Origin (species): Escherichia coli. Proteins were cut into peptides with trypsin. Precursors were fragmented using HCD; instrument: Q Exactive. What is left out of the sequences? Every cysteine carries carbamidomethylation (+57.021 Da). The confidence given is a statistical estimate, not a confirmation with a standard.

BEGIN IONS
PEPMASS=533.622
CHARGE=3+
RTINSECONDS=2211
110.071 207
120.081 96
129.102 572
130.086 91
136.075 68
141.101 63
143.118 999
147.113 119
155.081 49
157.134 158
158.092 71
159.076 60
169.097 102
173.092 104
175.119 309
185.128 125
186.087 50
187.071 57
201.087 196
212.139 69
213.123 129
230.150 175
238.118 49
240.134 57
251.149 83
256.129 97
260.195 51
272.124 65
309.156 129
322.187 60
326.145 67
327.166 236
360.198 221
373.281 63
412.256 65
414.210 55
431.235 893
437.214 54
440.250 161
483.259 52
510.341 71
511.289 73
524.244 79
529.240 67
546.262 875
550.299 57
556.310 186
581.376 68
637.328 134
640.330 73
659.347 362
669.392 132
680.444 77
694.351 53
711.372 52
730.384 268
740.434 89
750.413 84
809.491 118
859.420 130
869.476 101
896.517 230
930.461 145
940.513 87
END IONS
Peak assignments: 431.235 y4, 546.262 y5, 659.347 y6, 175.119 y1, 730.384 y7, 327.166 internal-PASA, 360.198 y3, 201.087 internal-AE, 556.310 b6, 230.150 b2, 440.250 internal-PASAI, 157.134 internal-AI-CO, 930.461 y9, 669.392 b7, 859.420 y8, 213.123 b2-NH3, 185.128 internal-AI, 173.092 internal-AE-CO, 169.097 internal-PA, 869.476 b9, 256.129 internal-PAS, 740.434 b8, 940.513 b10, 511.289 internal-PASAIA, 640.330 b14-NH3(2+), 158.092 y1-NH3, 212.139 b2-H2O, 529.240 y5-NH3, 272.124 internal-AEA, 141.101 internal-PA-CO, 159.076 internal-AS, 187.071 internal-DA, 414.210 y4-NH3, 186.087 internal-GQ, 238.118 internal-PAS-H2O
Best match: TKPASAIAEAIDAGQR
ID confidence: very strong
PTMs: none
Monoisotopic mass: 1597.8424 Da
Matched intensity: 61%
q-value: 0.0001
Species: Escherichia coli